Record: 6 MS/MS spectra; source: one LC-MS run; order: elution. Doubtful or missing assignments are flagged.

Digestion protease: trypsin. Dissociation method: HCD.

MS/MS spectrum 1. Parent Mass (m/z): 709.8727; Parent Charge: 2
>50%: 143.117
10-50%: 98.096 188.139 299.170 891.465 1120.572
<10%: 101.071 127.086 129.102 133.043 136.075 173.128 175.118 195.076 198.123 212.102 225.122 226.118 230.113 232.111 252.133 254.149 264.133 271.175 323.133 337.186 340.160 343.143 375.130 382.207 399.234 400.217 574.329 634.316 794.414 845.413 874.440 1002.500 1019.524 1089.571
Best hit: [Carbamidomethyl]-IQTQPGYANTLR (75%) or another sequence or form (25%)
Fragment annotation: a(1) = 143.117, y(8) = 891.465, b(2) = 299.170, y(10) = 1120.572, b(7) = 845.413, y(1) = 175.118, int QT-H2O = 212.102, b(3)-H2O = 382.207, imm. Q = 101.071, imm. Y = 136.075, y(5) = 574.329, b(3) = 400.217, int QP = 226.118, y(9) = 1019.524, y(7) = 794.414, int QP-CO = 198.123, int QT = 230.113, a(2) = 271.175, y(8)-NH3 = 874.440, y(9)-NH3 = 1002.500

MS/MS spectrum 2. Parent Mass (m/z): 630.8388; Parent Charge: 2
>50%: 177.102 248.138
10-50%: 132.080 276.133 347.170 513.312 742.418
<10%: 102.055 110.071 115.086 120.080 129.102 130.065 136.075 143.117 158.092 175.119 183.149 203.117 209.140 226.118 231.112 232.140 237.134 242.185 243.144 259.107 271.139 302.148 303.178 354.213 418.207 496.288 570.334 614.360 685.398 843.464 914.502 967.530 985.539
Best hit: [Carbamidomethyl]-FAAATGATPIAGR (70%) or another sequence or form (30%)
Fragment annotation: a(1) = 177.102, a(2) = 248.138, b(2) = 276.133, b(3) = 347.170, y(8) = 742.418, y(5) = 513.312, y(9) = 843.464, y(11) = 985.539, imm. F = 120.080, y(10) = 914.502, y(1) = 175.119, y(6) = 614.360, y(7) = 685.398, b(4) = 418.207, y(11)-H2O = 967.530, y(2) = 232.140, y(3) = 303.178, y(1)-NH3 = 158.092, y(5)-NH3 = 496.288

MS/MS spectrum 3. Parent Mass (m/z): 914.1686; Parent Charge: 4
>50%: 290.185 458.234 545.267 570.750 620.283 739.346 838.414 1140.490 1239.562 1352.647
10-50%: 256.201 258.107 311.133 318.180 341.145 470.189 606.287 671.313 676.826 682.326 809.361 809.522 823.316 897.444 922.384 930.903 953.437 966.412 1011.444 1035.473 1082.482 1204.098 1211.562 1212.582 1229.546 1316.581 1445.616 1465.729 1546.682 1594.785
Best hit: [Carbamidomethyl]-FLSEHPGGEEVLLEQAGADATESFEDVGHSPDAR (30%) or FLSEH[Carbamidomethyl]PGGEEVLLEQAGADATESFEDVGHSPDAR (15%) or another sequence or form (55%)
Fragment annotation under the best match: b(11) = 1239.562, a(2) = 290.185, y(7) = 739.346, b(10) = 1140.490, b(12) = 1352.647, b(10) 2+ = 570.750, y(8) = 838.414, b(11) 2+ = 620.283, y(5) = 545.267, y(4) = 458.234, y(12) = 1316.581, y(6) = 682.326, y(18)-NH3 2+ = 922.384, y(9) = 953.437, b(5) = 671.313, b(2) = 318.180, y(10) = 1082.482, y(11) = 1229.546, y(18) 2+ = 930.903, b(12) 2+ = 676.826, b(13) = 1465.729, y(13) = 1445.616, a(11) = 1211.562, y(19) 2+ = 966.412, y(14) = 1546.682, y(15) 2+ = 809.361, b(14) = 1594.785, int PGGE = 341.145, b(9) = 1011.444, int EQ = 258.107, b(16) 2+ = 897.444, int PGGEE = 470.189

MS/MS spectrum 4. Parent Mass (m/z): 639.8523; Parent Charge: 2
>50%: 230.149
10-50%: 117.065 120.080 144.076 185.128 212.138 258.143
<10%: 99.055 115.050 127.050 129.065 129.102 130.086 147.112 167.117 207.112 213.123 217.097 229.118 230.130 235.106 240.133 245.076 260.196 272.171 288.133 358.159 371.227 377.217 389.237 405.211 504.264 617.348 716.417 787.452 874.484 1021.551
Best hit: [Carbamidomethyl]-SIFSAVLDELK (70%) or another sequence or form (30%)
Fragment annotation: a(2) = 230.149, a(1) = 117.065, b(2) = 258.143, imm. F = 120.080, y(9) = 1021.551, b(2)-H2O = 240.133, y(3)-H2O = 371.227, y(2) = 260.196, y(8) = 874.484, y(5) = 617.348, y(4) = 504.264, y(1) = 147.112, int LDE = 358.159, y(1)-H2O = 129.102, int FS-H2O = 217.097, y(6) = 716.417, y(1)-NH3 = 130.086, y(7) = 787.452, b(3) = 405.211, y(3) = 389.237, int DE = 245.076, int LD = 229.118, a(3) = 377.217, int FS-CO = 207.112, int FS = 235.106

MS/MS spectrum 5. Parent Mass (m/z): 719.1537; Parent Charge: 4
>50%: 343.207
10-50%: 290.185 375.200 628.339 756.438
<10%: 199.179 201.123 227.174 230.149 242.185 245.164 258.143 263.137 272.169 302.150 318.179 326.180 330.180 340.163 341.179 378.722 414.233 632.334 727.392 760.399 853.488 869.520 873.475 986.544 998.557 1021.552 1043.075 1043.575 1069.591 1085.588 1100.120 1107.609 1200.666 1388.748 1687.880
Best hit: [Carbamidomethyl]-IFGVTTLDIVRANTFVAELKGLDPAR (35%) or another sequence or form (65%)
Fragment annotation: y(3) = 343.207, a(2) = 290.185, y(6) = 628.339, y(7) = 756.438, b(3) = 375.200, y(10) = 1069.591, y(8) = 869.520, y(19) 2+ M+1 = 1043.575, b(2) = 318.179, y(9) = 998.557, int KGLD = 414.233, int VT = 201.123, int GVT = 258.143, int LK = 242.185, y(3)-NH3 = 326.180, y(19) 2+ = 1043.075, y(7) 2+ = 378.722, y(22) 2+ = 1200.666

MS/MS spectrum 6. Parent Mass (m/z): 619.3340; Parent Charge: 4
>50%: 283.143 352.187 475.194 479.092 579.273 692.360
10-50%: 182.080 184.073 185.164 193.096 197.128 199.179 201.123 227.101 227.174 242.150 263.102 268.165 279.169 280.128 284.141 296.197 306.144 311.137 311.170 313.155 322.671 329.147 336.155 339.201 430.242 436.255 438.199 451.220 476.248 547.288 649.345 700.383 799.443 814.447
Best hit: AEDRSIFSAVLDELKVAQAPWK as its M+1 isotope (30%) or another sequence or form (70%)
Fragment annotation: b(5) 2+ = 280.128, y(6) = 700.383, y(3) = 430.242, y(7) = 799.443